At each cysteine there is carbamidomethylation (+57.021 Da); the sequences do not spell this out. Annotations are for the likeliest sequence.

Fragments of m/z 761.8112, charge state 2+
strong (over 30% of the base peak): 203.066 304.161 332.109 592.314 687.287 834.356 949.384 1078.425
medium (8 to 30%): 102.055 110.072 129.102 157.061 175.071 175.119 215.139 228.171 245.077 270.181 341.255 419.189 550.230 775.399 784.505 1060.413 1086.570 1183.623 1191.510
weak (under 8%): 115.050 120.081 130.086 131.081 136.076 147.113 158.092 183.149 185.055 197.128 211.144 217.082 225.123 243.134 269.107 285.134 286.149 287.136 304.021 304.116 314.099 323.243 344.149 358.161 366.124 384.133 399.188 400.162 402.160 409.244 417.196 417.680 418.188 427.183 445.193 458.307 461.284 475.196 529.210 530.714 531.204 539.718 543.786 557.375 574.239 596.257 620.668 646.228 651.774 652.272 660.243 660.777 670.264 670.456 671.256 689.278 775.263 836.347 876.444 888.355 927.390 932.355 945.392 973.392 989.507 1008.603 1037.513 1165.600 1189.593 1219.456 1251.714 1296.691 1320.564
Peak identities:
* 175.119 = y1 +R
* 304.161 = y2 +E
* 419.189 = y3 +D
* 550.230 = y4 +M
* 687.287 = y5 +H
* 834.356 = y6 +F
* 417.680 = y6++
* 949.384 = y7 +D
* 475.196 = y7++
* 1078.425 = y8 +E
* 539.718 = y8++
* 1191.510 = y9 +I
* 596.257 = y9++
* 1320.564 = y10 +E
* 660.777 = y10++
* 203.066 = b2 +SD
* 332.109 = b3 +E
* 445.193 = b4 +I
* 574.239 = b5 +E
* 973.392 = b8 +DFH
* 1219.456 = b10 +MD
* 158.092 = y1-NH3
* 286.149 = y2-H2O
* 287.136 = y2-NH3
* 402.160 = y3-NH3
* 670.264 = y5-NH3
* 932.355 = y7-NH3
* 1060.413 = y8-H2O
* 530.714 = y8-H2O++
* 531.204 = y8-NH3++
* 651.774 = y10-H2O++
* 652.272 = y10-NH3++
* 185.055 = b2-H2O
* 314.099 = b3-H2O
* 427.183 = b4-H2O
* 671.256 = b6-H2O
* 175.071 = a2
* 304.116 = a3
* 417.196 = a4
* 945.392 = a8
* 215.139 = int(EI-CO)
* 217.082 = int(DE-CO)
* 225.123 = int(EI-H2O)
* 243.134 = int(EI)
* 245.077 = int(DE)
* 269.107 = int(HM)
* 285.134 = int(FH)
* 358.161 = int(DEI)
* 384.133 = int(HMD)
* 400.162 = int(DFH)
* 102.055 = Imm-E
* 110.072 = Imm-H
* 120.081 = Imm-F
Sequences that fit:
#1 SDEIEDFHMDER (confident)
Mods: none | Chemical formula: C62H91N17O26S | Precursor error: +2.4 ppm | Share of listed intensity explained: 71% | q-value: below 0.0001 | Taxon: Helicobacter cinaedi | Observed mass: 1521.608 Da | Order not shown by the fragments: S1-D2

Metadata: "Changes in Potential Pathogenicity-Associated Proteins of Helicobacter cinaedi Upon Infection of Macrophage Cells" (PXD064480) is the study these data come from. Taxonomy: Helicobacter cinaedi CCUG 18818 = ATCC BAA-847. Conditions of this sample: strain: ATCC BAA-847. The digest was prepared with trypsin. Data acquired on Q Exactive HF.